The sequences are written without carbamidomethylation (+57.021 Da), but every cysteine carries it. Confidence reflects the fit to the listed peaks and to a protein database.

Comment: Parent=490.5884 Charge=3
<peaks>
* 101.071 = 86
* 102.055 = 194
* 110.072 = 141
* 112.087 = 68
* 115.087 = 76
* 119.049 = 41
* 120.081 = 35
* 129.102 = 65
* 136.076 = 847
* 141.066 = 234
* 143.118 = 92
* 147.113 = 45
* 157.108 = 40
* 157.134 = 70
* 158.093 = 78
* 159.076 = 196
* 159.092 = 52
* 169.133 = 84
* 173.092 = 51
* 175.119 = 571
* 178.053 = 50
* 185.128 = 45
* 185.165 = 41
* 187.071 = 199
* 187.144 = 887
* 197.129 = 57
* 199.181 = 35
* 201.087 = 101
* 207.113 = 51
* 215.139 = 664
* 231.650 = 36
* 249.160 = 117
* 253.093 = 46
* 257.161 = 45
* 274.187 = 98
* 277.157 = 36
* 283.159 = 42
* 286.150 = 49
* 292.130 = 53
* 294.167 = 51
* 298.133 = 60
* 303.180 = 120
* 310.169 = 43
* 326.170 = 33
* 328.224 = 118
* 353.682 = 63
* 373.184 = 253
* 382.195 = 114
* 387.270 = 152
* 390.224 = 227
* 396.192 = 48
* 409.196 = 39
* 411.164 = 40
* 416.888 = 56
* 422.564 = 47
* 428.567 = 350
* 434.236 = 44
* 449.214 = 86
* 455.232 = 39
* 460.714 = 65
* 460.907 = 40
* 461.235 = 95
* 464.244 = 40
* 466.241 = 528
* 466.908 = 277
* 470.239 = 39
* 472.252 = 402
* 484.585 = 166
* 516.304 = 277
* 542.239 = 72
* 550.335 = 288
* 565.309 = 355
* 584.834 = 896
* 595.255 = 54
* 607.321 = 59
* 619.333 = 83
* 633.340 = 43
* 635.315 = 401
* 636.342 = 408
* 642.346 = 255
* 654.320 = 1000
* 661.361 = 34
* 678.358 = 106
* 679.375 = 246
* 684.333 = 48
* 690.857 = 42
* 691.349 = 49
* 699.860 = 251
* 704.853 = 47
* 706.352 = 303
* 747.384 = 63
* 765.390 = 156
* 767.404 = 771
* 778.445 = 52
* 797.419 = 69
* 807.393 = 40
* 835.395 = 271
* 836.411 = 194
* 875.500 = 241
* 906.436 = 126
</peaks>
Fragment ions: 102.055 -> E immonium | 110.072 -> H immonium | 112.087 -> R-NH3 immonium | 136.076 -> Y immonium | 157.108 -> y1-H2O | 158.093 -> y1-NH3 | 159.076 -> a2 | 175.119 -> y1 | 187.071 -> b2 | 257.161 -> y2-NH3 | 274.187 -> y2 | 298.133 -> b5++ | 326.170 -> internal-PVE | 387.270 -> y3 | 390.224 -> y9+++ | 396.192 -> b7++ | 409.196 -> internal-DHR | 428.567 -> y10+++ | 460.714 -> b8++ | 466.908 -> y11+++ | 484.585 -> precursor-H2O+++ | 516.304 -> y8++ | 542.239 -> b9++ | 550.335 -> y4 | 584.834 -> y9++ | 595.255 -> b5 | 633.340 -> y10-H2O++ | 642.346 -> y10++ | 661.361 -> y5-H2O | 679.375 -> y5 | 690.857 -> y11-H2O++ | 691.349 -> y11-NH3++ | 699.860 -> y11++ | 778.445 -> y6 | 875.500 -> y7
Call: ADDHRPVEYLVR 0.99
Modifications: none; Precursor error: +0.7 ppm; Cleavages seen: 11 of 11; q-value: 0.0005; Source protein: Uracil phosphoribosyltransferase (upp, Q2SZS9); Observed mass: 1468.743 Da; Order not shown by the fragments: none

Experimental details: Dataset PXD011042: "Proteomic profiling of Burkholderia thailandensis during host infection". Species listed for the study: Homo sapiens and Burkholderia thailandensis. The study applies BONCAT labelling (azidonorleucine incorporated through an engineered methionyl-tRNA synthetase, then biotin click chemistry and streptavidin enrichment) to Burkholderia thailandensis. It profiles the bacterial proteome during infection of A549 human lung epithelial cells and compares it with bacterial monoculture in LB. Input lysates and enriched eluates were analysed, with three biological replicates per condition for the quantitative comparison. Click reaction with biotin-alkyne and streptavidin enrichment; short SDS-PAGE lane cut into 10 bands, in-gel trypsin digestion; nanoLC C18 coupled to Q Exactive, data-dependent top-15, label-free spectral counting. The sample: extract: total lysate (input); fraction: gel band 9. The protease used was trypsin. Note that the instrument was Q Exactive.